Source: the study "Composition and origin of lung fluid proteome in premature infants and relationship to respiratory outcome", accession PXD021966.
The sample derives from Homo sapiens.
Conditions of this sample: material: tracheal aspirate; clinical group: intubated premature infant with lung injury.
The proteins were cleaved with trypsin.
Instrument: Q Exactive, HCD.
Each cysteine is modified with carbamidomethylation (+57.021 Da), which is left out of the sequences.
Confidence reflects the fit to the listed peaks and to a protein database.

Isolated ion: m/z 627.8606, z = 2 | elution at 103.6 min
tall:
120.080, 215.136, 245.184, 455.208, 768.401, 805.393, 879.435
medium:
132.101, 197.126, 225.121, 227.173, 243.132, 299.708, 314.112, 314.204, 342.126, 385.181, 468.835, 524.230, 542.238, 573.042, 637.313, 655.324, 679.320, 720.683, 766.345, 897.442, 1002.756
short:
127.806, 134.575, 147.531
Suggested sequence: EIPDEISILLL (near certain)
Elemental formula: C58H99N11O19 | Precursor error: -4.2 ppm | Intensity explained: 60% | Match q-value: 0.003 | Organism: Homo sapiens | Order not fixed by the main ion series: E1-I2, P3-D4, E5-I8
Annotated peaks:
132.10  y1
215.14  a2
225.12  b2-H2O
227.17  y2-H2O
243.13  b2
245.18  y2
314.20  int(ISI)
342.13  int(PDE)
455.21  b4
542.24  int(PDEIS)
655.32  int(PDEISI)
679.32  b6-H2O
766.35  b7-H2O
879.44  b8-H2O
897.44  b8